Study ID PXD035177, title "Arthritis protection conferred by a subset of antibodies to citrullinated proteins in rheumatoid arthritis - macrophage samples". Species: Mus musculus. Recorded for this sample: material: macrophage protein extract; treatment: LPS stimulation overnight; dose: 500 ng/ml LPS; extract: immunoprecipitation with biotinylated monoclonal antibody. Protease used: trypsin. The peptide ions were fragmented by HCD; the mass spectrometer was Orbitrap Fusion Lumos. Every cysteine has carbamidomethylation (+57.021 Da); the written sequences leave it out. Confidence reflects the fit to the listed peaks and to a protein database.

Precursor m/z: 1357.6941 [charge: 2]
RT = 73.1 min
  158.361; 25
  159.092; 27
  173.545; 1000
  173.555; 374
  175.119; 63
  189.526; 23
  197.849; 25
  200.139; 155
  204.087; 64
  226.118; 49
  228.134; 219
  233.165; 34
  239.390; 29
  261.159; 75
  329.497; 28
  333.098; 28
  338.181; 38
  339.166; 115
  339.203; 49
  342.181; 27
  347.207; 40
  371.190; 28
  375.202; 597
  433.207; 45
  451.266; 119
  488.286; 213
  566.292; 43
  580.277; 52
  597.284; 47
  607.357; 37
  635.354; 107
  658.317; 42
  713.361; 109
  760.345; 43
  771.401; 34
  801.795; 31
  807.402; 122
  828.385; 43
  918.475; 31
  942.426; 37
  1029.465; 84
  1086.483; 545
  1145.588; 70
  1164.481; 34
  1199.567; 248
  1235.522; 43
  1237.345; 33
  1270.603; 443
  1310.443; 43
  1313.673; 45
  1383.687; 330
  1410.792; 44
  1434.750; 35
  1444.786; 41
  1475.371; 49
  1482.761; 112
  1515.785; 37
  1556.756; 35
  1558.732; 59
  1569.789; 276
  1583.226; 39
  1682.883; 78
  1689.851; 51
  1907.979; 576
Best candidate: NIFIFGDPQLSVIALGSNDFDIYR
ID confidence: very strong, 99%
Mods: none | Calculated monoisotopic mass: 2713.3752 Da | Share of listed intensity explained: 66% | Protein: Sphingosine-1-phosphate lyase 1 (Sgpl1, Q8R0X7) | Location: 439-462 | Protein's organism: Mus musculus
Peak assignments:
mz,ion
175.12,y1
200.14,a2
226.12,internal PQ
228.13,b2
233.17,internal IF-CO
261.16,internal IF
338.18,y2
339.20,internal PQL
347.21,a3
375.20,b3
433.21,internal IFGD
451.27,y3
488.29,b4
566.29,y4
607.36,a5
635.35,b5
713.36,y5
807.40,b7
828.39,y6
942.43,y7
1029.47,y8
1086.48,y9
1145.59,b10
1199.57,y10
1270.60,y11
1383.69,y12
1444.79,b13
1482.76,y13
1569.79,y14
1682.88,y15
1907.98,y17